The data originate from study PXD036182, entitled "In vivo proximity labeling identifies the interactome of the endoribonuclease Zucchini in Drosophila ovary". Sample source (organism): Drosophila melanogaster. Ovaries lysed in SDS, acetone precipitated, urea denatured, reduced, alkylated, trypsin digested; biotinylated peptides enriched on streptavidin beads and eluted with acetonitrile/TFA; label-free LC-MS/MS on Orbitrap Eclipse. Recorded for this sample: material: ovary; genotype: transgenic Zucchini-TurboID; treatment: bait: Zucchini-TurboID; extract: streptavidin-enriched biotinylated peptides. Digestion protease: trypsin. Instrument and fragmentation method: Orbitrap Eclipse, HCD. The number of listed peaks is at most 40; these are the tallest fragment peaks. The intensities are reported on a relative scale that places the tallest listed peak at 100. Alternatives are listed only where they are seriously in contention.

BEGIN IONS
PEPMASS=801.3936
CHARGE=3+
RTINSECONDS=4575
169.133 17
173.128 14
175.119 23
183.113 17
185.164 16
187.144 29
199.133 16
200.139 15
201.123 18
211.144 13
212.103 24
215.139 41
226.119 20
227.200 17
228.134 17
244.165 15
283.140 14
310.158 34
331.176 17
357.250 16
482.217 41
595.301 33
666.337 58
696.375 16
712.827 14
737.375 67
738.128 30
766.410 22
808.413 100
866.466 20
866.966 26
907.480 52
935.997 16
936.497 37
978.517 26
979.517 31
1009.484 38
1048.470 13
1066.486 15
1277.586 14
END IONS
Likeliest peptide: LDAGTFGTM[Oxidation]GVGPGFAVAAALFC[Carbamidomethyl]R
Confidence in the match: probable
Modifications: oxidation on M9 and carbamidomethylation on C23
Molecular formula: C107H164N28O31S2
Calculated mass: 2401.1559 Da
Intensity explained: 49%
Backbone bonds with an ion: 10 of 23
Protein: 2-hydroxyacyl-CoA lyase (Hacl, Q7K3B7)
Observed mass: 2401.159 Da
Stretches of unproven order: L1-V11, G12-G14, F22-C23
Fragment assignments:
  175.119 y1
  482.217 y3
  595.301 y4
  666.337 y5
  737.375 y6
  808.413 y7
  907.480 y8
  978.517 y9
  1066.486 b11
  1277.586 b14
  1048.470 b11-H2O
  201.123 a2
  212.103 int. GPG
  979.517 y9 isotope